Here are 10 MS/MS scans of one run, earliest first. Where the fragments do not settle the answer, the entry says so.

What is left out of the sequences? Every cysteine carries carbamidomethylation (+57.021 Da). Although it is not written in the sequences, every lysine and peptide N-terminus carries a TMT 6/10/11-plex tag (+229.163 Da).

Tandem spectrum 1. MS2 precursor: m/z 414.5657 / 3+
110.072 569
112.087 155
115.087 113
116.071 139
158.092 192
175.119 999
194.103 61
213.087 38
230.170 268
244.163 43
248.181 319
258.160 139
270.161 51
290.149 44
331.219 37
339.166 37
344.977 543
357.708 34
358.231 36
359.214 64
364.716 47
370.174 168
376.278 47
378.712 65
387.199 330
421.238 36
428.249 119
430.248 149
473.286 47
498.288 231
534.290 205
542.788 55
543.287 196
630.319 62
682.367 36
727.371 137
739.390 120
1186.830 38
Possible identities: none found
Observed mass: 1240.675 Da

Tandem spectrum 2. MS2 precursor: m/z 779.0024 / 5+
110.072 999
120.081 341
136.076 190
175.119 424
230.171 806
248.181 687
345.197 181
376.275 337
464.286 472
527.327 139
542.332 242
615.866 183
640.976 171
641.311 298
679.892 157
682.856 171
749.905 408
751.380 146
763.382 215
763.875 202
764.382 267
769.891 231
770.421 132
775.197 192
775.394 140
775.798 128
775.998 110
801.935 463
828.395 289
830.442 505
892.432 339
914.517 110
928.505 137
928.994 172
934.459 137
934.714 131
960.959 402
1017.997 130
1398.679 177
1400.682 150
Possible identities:
1. QKPDGVFQEDGPVIHQEMTGGFRENEEK isolated at M+2 (90%)
PTMs: only the fixed ones
Chemical formula: C161[13C]12H269N42[15N]3O54S
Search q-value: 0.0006
Observed mass: 3889.976 Da (M+2 peak)
Ions assigned: 376.275 = y(1), 763.875 = y(11)++, 828.395 = y(12)++, 892.432 = y(13)++, 960.959 = y(14)++, 640.976 = y(14)+++, 464.286 = b(4)++, 542.332 = b(6)++, 615.866 = b(7)++, 679.892 = b(8)++, 801.935 = b(10)++, 830.442 = b(11)++, 928.505 = b(13)++, 775.197 = parent-NH3^5, 110.072 = imm H, 120.081 = imm F, 230.171 = cleaved tag, 641.311 = y(14)+++ M+1, 764.382 = y(11)++ M+1, 775.394 = parent-NH3^5 M+1

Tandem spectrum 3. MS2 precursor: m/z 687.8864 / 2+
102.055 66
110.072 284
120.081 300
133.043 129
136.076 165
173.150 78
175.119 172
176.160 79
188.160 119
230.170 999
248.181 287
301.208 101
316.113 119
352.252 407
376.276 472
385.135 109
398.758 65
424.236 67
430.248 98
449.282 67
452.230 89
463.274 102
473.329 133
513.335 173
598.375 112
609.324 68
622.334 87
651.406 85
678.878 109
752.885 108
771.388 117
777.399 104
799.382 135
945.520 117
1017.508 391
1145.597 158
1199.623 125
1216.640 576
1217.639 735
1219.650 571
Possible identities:
1. AEFAEISK with a sodium ion in place of a proton (+21.982 Da) (unlocalised) (50%)
Observed mass: 1373.758 Da
Ions assigned: 376.276 = y(1), 945.520 = y(6), 301.208 = b(1), 430.248 = b(2), 799.382 = b(5), 771.388 = a(5), 678.878 = parent-H2O++, 102.055 = imm E, 120.081 = imm F, 230.170 = cleaved tag

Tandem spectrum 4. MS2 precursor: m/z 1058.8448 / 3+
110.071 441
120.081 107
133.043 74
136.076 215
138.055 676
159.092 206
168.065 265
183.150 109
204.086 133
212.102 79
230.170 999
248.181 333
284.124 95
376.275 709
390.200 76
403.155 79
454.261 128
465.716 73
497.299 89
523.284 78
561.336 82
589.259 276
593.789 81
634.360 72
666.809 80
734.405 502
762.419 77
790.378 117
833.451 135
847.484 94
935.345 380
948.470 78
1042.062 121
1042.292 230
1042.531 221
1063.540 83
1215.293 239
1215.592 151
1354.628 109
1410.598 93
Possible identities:
1. CVWDTGSSQCISWELATEAQEEK isolated at M+2 (90%)
PTMs: only the fixed ones
Chemical formula: C130[13C]8H212N32[15N]2O47S2
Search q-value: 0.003
Observed mass: 3173.513 Da (M+2 peak)
Ions assigned: 376.275 = y(1), 634.360 = y(3), 762.419 = y(4), 833.451 = y(5), 1063.540 = y(7), 390.200 = b(1), 790.378 = b(4), 1410.598 = b(10), 133.043 = imm C(cam), 159.092 = imm W, 230.170 = cleaved tag

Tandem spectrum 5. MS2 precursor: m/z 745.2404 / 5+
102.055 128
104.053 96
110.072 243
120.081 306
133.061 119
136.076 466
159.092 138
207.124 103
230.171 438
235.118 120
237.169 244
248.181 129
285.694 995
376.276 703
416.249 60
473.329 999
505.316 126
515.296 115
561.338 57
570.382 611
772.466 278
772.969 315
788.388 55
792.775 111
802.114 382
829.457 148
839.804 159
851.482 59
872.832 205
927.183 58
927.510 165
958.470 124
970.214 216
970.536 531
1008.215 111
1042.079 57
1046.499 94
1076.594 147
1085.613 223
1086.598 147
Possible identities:
1. AVDQSVLLMKPEAELSPH[Oxidation]LVYELLPPK isolated at M+2 (20%)
2. AVDQSVLLMKPEAELSP[Oxidation]HLVYELLPPK isolated at M+2 (10%)
Observed mass: 3721.166 Da (M+2 peak)
Ions assigned (top candidate): 376.276 = y(1), 473.329 = y(2), 237.169 = y(2)++, 570.382 = y(3), 285.694 = y(3)++, 829.457 = b(6), 772.466 = b(10)++, 1085.613 = b(16)++, 102.055 = imm E, 104.053 = imm M, 110.072 = imm H, 136.076 = imm Y, 230.171 = cleaved tag, 772.969 = b(10)++ M+1

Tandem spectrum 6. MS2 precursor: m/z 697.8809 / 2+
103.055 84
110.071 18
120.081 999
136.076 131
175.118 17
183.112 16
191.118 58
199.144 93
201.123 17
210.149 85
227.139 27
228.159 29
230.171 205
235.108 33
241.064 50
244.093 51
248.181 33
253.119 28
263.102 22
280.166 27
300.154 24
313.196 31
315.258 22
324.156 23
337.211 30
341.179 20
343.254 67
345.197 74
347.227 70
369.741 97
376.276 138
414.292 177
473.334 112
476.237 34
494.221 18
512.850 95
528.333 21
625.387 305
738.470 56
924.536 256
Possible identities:
1. IAPNLADFAFS (99%)
PTMs: only the fixed ones
Chemical formula: C63[13C]4H100N13[15N]O18
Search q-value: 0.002
Observed mass: 1393.747 Da
Ions assigned: 253.119 = y(2), 324.156 = y(3), 343.254 = b(1), 414.292 = b(2), 625.387 = b(4), 738.470 = b(5), 924.536 = b(7), 235.108 = y(2)-H2O, 315.258 = a(1), 263.102 = DF internal, 300.154 = LAD internal, 120.081 = imm F, 230.171 = cleaved tag

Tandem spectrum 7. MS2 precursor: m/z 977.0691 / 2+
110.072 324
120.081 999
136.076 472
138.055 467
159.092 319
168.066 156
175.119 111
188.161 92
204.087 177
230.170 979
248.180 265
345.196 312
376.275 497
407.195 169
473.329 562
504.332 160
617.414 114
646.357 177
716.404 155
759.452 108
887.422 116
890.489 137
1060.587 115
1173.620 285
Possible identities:
1. DITSIMVAQFLQK isolated at M+1 (98%)
PTMs: only the fixed ones
Chemical formula: C83[13C]8H152N18[15N]2O24S
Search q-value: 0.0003
Observed mass: 1952.124 Da (M+1 peak)
Ions assigned: 376.275 = y(1), 504.332 = y(2), 617.414 = y(3), 345.196 = b(1), 646.357 = b(4), 759.452 = b(5), 890.489 = b(6), 1060.587 = b(8), 120.081 = imm F, 230.170 = cleaved tag

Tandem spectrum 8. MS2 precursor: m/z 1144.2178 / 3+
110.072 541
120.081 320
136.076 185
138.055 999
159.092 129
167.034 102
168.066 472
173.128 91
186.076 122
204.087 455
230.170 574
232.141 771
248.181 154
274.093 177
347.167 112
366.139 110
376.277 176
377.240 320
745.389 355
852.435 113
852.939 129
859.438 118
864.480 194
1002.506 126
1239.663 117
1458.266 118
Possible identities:
1. FPLYNLGFGHNVDWNFLEVMSMENN[Deamidated]GR (85%)
PTMs: deamidation on N25
Chemical formula: C153[13C]4H225N38[15N]O44S2
Observed mass: 3429.632 Da
Ions assigned: 232.141 = y(2), 347.167 = y(3), 377.240 = b(1), 864.480 = b(5), 745.389 = b(11)++, 852.435 = b(13)++, 1002.506 = b(15)++, 110.072 = imm H, 120.081 = imm F, 136.076 = imm Y, 159.092 = imm W, 230.170 = cleaved tag, 852.939 = b(13)++ M+1

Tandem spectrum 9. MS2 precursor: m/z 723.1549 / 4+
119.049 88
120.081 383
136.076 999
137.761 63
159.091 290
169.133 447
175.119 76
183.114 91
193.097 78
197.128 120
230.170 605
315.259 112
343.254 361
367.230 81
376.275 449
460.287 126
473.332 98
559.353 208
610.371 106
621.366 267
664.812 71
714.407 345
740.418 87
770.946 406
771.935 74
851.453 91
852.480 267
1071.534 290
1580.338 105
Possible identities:
1. IPPKMDTWLYLGYEYVTALR isolated at M+2 (99%)
PTMs: only the fixed ones
Chemical formula: C132[13C]8H213N27[15N]2O34S
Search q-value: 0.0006
Observed mass: 2888.590 Da (M+2 peak)
Ions assigned: 175.119 = y(1), 460.287 = y(4), 559.353 = y(5), 851.453 = y(7), 1071.534 = y(9), 343.254 = b(1), 621.366 = b(7)++, 714.407 = b(8)++, 770.946 = b(9)++, 852.480 = b(10)++, 315.259 = a(1), 136.076 = imm Y, 159.091 = imm W, 230.170 = cleaved tag

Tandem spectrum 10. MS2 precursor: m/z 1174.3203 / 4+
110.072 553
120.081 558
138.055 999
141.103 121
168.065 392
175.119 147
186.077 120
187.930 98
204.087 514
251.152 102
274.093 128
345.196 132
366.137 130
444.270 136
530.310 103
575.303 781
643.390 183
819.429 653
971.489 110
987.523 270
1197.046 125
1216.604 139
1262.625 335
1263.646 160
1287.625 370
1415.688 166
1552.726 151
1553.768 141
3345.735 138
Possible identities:
1. N[Deamidated]VMPFPAFQPLNFHDMFQPFFDMIHQAQQAMDINLQR (90%)
PTMs: deamidation on N1
Chemical formula: C212[13C]4H314N53[15N]O56S4
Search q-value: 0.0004
Observed mass: 4693.252 Da
Ions assigned: 175.119 = y(1), 530.310 = y(4), 643.390 = y(5), 1216.604 = y(10), 1287.625 = y(11), 1415.688 = y(12), 345.196 = b(1), 444.270 = b(2), 575.303 = b(3), 819.429 = b(5), 987.523 = b(7), 1262.625 = b(9), 251.152 = IH internal, 110.072 = imm H, 120.081 = imm F

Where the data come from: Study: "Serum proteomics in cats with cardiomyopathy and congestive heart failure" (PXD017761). Origin (species): Felis catus. The study looks for serum protein biomarkers of feline primary cardiomyopathy with congestive heart failure. Serum from cats with cardiomyopathy and congestive heart failure, cats with asymptomatic cardiomyopathy and healthy cats was compared by TMT-based quantitative proteomics. Each run is a TMT sixplex pool of five samples plus a pooled internal standard. Experimental condition: material: serum. Protein digestion was performed with trypsin. Acquisition was done on Q Exactive.